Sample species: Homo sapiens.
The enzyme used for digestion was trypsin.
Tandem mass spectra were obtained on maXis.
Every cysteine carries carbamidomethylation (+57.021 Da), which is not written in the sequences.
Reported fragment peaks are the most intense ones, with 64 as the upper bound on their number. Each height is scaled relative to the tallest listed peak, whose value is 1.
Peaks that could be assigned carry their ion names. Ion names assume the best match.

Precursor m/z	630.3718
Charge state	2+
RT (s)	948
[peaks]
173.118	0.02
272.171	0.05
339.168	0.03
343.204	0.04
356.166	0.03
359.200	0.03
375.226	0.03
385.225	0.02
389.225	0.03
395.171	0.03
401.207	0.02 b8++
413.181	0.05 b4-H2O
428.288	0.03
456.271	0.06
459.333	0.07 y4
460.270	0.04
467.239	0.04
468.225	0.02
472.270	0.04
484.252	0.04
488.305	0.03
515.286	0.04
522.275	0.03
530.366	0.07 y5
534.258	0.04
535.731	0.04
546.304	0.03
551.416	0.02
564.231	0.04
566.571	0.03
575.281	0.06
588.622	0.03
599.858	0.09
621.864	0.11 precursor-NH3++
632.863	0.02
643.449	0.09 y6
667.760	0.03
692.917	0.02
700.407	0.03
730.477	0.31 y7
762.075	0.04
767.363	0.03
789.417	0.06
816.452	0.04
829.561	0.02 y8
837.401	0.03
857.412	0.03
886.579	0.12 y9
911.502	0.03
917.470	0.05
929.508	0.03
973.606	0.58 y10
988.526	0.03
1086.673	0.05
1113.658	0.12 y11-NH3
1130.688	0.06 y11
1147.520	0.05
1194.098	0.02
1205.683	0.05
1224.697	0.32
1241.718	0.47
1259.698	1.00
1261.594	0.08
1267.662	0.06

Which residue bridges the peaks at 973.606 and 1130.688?
Measured gap 157.082 versus residue mass 157.085: a match to arginine (R) with citrullination.

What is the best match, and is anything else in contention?
ER[+0.9840]SGVSLAALKK (prob. 90%)

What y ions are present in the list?
y4, y5, y6, y7, y8, y9, y10 and y11.

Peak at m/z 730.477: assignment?
m/z 730.477, ion y7, the last 7 residues (SLAALKK), charge 1+.